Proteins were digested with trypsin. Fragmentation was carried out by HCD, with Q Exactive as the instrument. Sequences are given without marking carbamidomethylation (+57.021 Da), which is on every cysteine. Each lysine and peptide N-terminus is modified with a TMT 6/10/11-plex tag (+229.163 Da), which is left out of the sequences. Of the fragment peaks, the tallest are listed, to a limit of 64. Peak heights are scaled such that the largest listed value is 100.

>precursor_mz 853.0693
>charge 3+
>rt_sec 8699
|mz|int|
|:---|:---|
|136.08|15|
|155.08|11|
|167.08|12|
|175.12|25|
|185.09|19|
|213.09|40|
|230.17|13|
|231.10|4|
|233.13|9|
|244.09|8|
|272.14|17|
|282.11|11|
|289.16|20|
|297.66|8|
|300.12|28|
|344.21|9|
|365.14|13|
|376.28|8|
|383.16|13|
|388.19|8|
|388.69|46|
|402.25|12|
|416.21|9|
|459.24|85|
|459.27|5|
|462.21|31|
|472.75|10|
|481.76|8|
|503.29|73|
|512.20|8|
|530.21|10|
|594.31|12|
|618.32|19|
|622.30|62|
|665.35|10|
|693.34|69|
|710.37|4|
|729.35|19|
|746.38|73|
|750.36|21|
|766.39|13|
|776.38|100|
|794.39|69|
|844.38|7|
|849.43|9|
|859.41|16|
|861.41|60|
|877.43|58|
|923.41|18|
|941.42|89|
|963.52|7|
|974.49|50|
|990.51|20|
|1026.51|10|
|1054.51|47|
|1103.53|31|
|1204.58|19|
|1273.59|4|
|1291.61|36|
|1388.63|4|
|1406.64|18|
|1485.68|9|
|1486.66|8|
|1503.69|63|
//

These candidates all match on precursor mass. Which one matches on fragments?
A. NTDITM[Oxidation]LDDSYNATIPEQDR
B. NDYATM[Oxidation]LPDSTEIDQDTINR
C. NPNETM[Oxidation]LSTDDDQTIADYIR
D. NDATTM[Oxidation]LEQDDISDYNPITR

B, namely NDYATM[Oxidation]LPDSTEIDQDTINR.

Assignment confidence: 0.99
Ions assigned: y1 +R (175.12); y2 +N (289.16); y3 +I (402.25); y4 +T (503.29); y5 +D (618.32); y6 +Q (746.38); y7 +D (861.41); y8 +I (974.49); y9 +E (1103.53); y10 +T (1204.58); y11 +S (1291.61); y12 +D (1406.64); y13 +P (1503.69); b1 +N (344.21); b2 +D (459.24); b3 +Y (622.30); b4 +A (693.34); b5 +T (794.39); b6 +M[Oxidation] (941.42); b7 +L (1054.51); y2-NH3 (272.14); y6-NH3 (729.35); y7-NH3 (844.38); y11-H2O (1273.59); y12-H2O (1388.63); y13-H2O (1485.68); y13-NH3 (1486.66); b5-H2O (776.38); b6-CH4SO (877.43); b6-H2O (923.41); b7-CH4SO (990.51); a3 (594.31); a4 (665.35); a5 (766.39); a7 (1026.51); internal PD-CO (185.09); internal PD (213.09); internal TE (231.10); internal DQ (244.09); internal PDS-H2O (282.11); internal PDS (300.12); internal PDSTE (530.21); imm. Y (136.08); tag ion (230.17)